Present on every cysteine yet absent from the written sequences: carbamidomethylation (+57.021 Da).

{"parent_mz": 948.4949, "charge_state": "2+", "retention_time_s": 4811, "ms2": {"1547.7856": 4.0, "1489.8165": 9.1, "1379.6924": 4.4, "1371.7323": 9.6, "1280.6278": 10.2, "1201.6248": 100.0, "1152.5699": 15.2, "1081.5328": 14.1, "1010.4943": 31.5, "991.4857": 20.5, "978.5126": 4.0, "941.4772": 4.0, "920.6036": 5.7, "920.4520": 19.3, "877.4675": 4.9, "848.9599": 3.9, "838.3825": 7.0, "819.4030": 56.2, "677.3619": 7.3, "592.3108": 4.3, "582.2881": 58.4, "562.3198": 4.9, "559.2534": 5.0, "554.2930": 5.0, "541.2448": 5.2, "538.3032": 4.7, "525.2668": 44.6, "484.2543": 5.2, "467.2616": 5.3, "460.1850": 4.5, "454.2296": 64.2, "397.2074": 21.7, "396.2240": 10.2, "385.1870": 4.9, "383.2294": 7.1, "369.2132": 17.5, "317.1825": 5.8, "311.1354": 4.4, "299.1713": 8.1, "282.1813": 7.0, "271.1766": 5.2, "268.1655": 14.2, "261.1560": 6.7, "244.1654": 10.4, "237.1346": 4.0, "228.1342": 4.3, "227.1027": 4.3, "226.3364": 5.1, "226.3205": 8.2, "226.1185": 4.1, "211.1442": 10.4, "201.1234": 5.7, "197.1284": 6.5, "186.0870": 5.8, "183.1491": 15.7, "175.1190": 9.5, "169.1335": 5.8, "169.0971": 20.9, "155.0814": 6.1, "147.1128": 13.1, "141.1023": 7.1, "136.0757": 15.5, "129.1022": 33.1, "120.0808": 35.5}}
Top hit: (-17.03)-QATLGAGLPIATPCTTVNK - near certain, 99%
Elemental formula: C82H138N22O27S; Monoisotopic mass: 1894.9822 Da; Error: -3.7 ppm; Matched intensity: 64%; Protein's organism: Rattus norvegicus; Measured neutral mass: 1894.975 Da
Labelled peaks: 1201.6248 y11, 454.2296 b5, 582.2881 b7, 819.4030 y7, 525.2668 b6, 129.1022 y1-H2O, 397.2074 b4, 991.4857 y9, 920.4520 y8, 369.2132 a4, 183.1491 int(LP-CO), 268.1655 int(GLP), 147.1128 y1, 211.1442 int(LP), 1371.7323 y13, 299.1713 int(LGAG), 677.3619 b8-H2O, 383.2294 int(PIAT), 282.1813 int(PIA), 261.1560 y2, 155.0814 a2, 186.0870 int(GAG), 559.2534 int(PCTTV), 554.2930 a7, 562.3198 y5, 460.1850 int(TPCT), 592.3108 y11-H2O(2+)
Another precursor seems to contribute: ISFPAVQAAPSFSNSFPK [z=2] - 201.1234 b2, 244.1654 y2, 1010.4943 y9, 1081.5328 y10, 1152.5699 y11, 1280.6278 y12, 1379.6924 y13, 1547.7856 y15

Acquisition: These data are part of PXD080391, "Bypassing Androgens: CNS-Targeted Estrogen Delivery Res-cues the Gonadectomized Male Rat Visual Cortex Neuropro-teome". Sample: Rattus norvegicus. Experimental condition: strain: Brown Norway; material: visual cortex; treatment: orchiectomy. For digestion, trypsin was used. The experiment used Orbitrap Exploris 480 as its mass spectrometer.